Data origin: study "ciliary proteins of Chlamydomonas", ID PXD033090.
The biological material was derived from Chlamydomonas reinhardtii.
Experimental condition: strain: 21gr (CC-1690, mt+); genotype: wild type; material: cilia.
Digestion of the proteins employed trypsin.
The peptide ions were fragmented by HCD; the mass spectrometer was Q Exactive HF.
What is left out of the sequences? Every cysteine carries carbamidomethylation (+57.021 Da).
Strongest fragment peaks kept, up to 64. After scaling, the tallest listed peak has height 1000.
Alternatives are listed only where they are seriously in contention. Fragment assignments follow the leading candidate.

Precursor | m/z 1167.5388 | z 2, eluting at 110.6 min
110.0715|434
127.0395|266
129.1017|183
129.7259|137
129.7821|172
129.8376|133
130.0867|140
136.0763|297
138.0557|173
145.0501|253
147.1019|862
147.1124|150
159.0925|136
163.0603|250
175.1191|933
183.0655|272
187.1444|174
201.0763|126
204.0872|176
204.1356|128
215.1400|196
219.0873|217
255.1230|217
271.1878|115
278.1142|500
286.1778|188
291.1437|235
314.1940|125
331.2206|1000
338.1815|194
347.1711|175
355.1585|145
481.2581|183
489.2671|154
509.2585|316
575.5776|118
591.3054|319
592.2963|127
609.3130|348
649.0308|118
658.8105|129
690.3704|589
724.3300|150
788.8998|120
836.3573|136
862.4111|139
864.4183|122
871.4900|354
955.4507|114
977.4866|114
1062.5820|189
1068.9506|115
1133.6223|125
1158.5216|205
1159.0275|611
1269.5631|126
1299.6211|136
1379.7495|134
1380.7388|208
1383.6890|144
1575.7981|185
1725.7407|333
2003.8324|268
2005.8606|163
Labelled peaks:
  175.1191 y1 +R
  331.2206 y2 +R
  609.3130 y4 +YD
  658.8105 y11++
  862.4111 y14++ +IMY
  955.4507 y16++ +GE
  278.1142 b2 +YN
  724.3300 b6
  1725.7407 b15
  2003.8324 b17 +YD
  314.1940 y2-NH3
  591.3054 y4-H2O
  836.3573 y6-NH3
  1299.6211 y11-NH3
  1158.5216 prec-H2O++
  1159.0275 prec-NH3++
  110.0715 immonium H
  136.0763 immonium Y
Best hit: YNFGEIMYGGHIVEDYDRR
Confidence: probable, 90%
Other possibilities: none found
Modifications: none
Elemental formula: C104H148N28O32S
Theoretical neutral mass: 2333.0535 Da
Error: +4.1 ppm
Matched intensity: 40%
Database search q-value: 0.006
Stretches of unproven order: Y1-N2, G4-E5, M7-Y8, G9-D15, Y16-D17